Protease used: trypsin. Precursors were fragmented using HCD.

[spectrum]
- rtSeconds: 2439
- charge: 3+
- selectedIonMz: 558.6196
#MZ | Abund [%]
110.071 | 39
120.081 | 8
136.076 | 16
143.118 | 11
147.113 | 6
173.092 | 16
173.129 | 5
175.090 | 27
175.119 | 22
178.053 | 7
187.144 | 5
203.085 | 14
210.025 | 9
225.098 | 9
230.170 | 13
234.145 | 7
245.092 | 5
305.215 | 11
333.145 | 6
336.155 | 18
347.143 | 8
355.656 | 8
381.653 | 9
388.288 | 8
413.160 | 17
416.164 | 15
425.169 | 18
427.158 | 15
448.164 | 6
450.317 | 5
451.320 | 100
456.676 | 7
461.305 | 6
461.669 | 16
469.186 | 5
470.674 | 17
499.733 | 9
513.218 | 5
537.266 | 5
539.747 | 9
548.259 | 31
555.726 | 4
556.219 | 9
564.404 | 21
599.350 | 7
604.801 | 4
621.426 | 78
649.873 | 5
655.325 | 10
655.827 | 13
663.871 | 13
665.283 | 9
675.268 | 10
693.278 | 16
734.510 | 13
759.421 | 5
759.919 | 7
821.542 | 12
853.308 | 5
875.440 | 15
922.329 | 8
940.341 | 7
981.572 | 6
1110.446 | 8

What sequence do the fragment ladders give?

From precursor m/z 558.6196 and charge 3+, the neutral mass comes to 1672.837 Da.

In the y series, reading runs from the C-terminus and begins at water plus a proton (19.018):
y1 451.320: +432.302 = K(+304.21)
y2 564.404: +113.084 = L/I
y3 621.426: +57.022 = G
y4 734.510: +113.084 = L/I
y5 821.542: +87.032 = S
y6 981.572: +160.030 = C(+57.02)
What is left from the last y ion to MH+: 692.27 = residues left unassigned

In the b series, reading runs from the N-terminus and begins at a proton (1.007):
b2 203.085: +202.078 = a gap (could be A + M, or D + S, or T + T, in either order)
b4 469.186: +266.101 = a gap (could be E + H, in either order)
b5 556.219: +87.033 = S
b6 693.278: +137.059 = H
b7 853.308: +160.030 = C(+57.02)
b8 940.341: +87.033 = S
b10 1110.446: +170.105 = a gap (could be A + V, or G + L/I, in either order)
How far from the last b ion to MH+ minus water? 545.39 = a gap (could be K(+304.21) + L/I, in either order)

What the steps support is [gap 202.078][gap 266.101]SHC[Carbamidomethyl]SLGLK[TMTpro]; they leave the rest open. L = Leu or Ile.

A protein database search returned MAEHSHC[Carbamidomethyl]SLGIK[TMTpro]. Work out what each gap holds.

- MA: calculated 202.078, observed 202.078
- EH: calculated 266.102, observed 266.101
Whole peptide: calculated 1672.835 Da, measured 1672.837.

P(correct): 99%
Fragment ions: 451.320 is y1; 564.404 is y2; 621.426 is y3; 734.510 is y4; 821.542 is y5; 981.572 is y6; 203.085 is b2; 469.186 is b4; 556.219 is b5; 693.278 is b6; 347.143 is b6++; 853.308 is b7; 427.158 is b7++; 940.341 is b8; 470.674 is b8++; 1110.446 is b10; 555.726 is b10++; 675.268 is b6-H2O; 922.329 is b8-H2O; 461.669 is b8-H2O++; 175.090 is a2; 665.283 is a6; 225.098 is int HS; 110.071 is imm(H); 305.215 is whole tag